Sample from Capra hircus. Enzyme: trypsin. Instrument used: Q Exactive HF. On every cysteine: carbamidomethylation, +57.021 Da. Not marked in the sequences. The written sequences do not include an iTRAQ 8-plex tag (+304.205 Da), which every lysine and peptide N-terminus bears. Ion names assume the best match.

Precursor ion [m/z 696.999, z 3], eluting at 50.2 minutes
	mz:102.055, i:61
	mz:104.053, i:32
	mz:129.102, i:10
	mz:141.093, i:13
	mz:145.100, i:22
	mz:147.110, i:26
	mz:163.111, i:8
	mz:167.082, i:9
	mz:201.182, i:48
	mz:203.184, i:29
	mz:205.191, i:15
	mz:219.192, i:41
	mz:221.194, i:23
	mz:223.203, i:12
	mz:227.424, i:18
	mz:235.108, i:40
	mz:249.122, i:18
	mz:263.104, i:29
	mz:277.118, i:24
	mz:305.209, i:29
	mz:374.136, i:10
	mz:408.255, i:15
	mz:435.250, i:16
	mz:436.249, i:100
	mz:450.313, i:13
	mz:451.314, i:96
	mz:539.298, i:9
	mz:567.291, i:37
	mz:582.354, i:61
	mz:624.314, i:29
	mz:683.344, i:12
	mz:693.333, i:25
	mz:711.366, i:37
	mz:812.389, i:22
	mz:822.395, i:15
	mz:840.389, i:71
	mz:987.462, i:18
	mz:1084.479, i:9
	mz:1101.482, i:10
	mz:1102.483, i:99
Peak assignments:
imm(E): 102.06
imm(M): 104.05
internal-FD-CO: 235.11
internal-EF-CO: 249.12
internal-FD: 263.10
internal-EF: 277.12
a1: 408.26
b1: 436.25
y1: 451.31
a2: 539.30
b2: 567.29
y2: 582.35
b3: 624.31
b4-H2O: 693.33
a5: 812.39
b5-H2O: 822.40
b5: 840.39
b6: 987.46
b7-H2O: 1084.48
b7: 1102.48
Peptide matches:
1. MMGSEFDFEEMK - almost certain
PTMs: only the fixed ones; Matched intensity: 67%; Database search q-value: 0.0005; From protein: Rab GDP dissociation inhibitor (GDI2, A0A452G6U5); Protein positions: 433-444; Organism: Capra hircus; Observed mass: 2087.975 Da; Residues the ladder does not order: S4-E5, F8-E10